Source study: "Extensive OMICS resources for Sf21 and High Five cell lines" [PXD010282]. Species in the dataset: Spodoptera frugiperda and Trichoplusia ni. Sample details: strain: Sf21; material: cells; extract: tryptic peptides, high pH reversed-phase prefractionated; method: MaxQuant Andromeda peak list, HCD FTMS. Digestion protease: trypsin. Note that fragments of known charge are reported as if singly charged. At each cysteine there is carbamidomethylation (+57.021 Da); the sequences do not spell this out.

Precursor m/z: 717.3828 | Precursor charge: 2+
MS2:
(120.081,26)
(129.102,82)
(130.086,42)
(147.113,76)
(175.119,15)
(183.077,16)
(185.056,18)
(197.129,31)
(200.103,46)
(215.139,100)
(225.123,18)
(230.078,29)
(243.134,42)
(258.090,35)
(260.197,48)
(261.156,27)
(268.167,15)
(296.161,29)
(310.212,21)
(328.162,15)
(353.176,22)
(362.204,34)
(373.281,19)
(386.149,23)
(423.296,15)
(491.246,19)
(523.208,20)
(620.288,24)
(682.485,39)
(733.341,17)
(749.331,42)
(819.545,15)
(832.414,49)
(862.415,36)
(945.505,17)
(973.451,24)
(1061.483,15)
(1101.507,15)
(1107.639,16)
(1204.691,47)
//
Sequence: DNPCQHPIVILK
Estimated confidence: 99%
Formula: C63H104N18O18S
Calculated mass: 1432.7497 Da
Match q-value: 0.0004
Neutral mass: 1432.751 Da
Residues the ladder does not order: D1-N2, C4-Q5, P7-V9
Interpreted peaks:
129.102: y1-H2O
130.086: y1-NH3
147.113: y1
230.078: b2
260.197: y2
310.212: int(PIV)
373.281: y3
386.149: int(PCQ)
423.296: int(PIVI)
523.208: int(PCQH)
682.485: y6
733.341: int(PCQHPI)
819.545: y7
1061.483: b9
1107.639: y9
1204.691: y10